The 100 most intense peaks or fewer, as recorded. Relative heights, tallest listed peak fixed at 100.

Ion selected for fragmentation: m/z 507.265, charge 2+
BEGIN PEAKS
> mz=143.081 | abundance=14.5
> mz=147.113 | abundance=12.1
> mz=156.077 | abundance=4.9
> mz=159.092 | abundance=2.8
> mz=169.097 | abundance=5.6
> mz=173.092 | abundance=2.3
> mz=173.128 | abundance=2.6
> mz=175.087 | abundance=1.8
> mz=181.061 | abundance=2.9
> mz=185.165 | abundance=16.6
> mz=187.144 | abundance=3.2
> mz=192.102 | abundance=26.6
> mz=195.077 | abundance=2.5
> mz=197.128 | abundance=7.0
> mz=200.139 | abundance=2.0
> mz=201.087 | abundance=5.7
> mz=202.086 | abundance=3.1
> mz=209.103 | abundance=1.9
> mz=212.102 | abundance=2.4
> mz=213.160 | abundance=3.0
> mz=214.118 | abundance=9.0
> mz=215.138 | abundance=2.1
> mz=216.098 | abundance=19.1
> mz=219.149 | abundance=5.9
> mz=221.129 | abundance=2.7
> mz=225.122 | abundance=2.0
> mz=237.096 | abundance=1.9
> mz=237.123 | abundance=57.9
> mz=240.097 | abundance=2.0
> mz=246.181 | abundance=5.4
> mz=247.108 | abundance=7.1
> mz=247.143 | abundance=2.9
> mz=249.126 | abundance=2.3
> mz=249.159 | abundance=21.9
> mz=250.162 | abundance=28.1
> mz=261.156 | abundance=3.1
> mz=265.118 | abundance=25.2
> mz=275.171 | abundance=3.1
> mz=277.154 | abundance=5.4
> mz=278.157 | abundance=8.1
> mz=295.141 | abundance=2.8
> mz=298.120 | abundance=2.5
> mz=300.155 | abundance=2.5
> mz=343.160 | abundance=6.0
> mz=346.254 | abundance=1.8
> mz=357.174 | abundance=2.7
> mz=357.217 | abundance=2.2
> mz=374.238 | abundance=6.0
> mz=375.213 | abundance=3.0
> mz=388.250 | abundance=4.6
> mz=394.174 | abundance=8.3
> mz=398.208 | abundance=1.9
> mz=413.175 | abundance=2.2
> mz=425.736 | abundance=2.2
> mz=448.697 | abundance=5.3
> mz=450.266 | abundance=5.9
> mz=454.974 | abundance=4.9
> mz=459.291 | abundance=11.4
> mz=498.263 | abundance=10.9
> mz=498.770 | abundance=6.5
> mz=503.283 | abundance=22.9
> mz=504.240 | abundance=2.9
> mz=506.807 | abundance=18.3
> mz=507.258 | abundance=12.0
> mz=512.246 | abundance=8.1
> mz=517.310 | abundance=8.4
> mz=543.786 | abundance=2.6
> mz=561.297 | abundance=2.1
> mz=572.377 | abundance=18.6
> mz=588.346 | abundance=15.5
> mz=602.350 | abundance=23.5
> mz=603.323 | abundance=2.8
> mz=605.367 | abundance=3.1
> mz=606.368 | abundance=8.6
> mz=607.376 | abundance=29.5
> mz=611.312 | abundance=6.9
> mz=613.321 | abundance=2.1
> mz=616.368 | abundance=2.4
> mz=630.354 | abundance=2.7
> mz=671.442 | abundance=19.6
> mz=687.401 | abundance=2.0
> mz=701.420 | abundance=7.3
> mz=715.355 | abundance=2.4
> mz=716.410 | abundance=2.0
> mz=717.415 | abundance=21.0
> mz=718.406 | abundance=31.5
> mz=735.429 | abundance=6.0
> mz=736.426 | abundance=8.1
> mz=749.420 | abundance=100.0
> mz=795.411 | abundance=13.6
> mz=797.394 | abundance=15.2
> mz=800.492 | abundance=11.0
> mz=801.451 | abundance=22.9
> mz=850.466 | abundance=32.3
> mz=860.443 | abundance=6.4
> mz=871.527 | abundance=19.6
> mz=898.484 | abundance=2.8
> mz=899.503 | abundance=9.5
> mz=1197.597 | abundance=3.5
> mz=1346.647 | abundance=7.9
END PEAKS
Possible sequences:
#1 YTFVEQVK: 90%
Modified residues: none
Calculated monoisotopic mass: 1012.5229 Da
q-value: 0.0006
Neutral mass: 1012.515 Da
Annotation: y1 at 147.113, a2 at 237.123, y2 at 246.181, b2-H2O at 247.108, b2 at 265.118, int. VEQ at 357.174, y3-NH3 at 357.217, y3 at 374.238, y6 2+ at 375.213, b3-H2O at 394.174, y7 2+ at 425.736, precursor-H2O 2+ at 498.263, y4 at 503.283, y5 at 602.350, y6 at 749.420, y7 at 850.466

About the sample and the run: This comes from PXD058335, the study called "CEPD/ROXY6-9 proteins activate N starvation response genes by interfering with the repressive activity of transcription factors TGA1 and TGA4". This sample is of Arabidopsis thaliana origin. Sample conditions: strain: Col-0; material: root; treatment: biotin 150 µM, 1 h; extract: streptavidin pull-down of biotinylated proteins. The peptides come from proteins digested with trypsin. For these measurements the instrument was Q Exactive HF. Peaks come from MaxQuant's processed lists, in which most multiply charged fragments are given as 1+.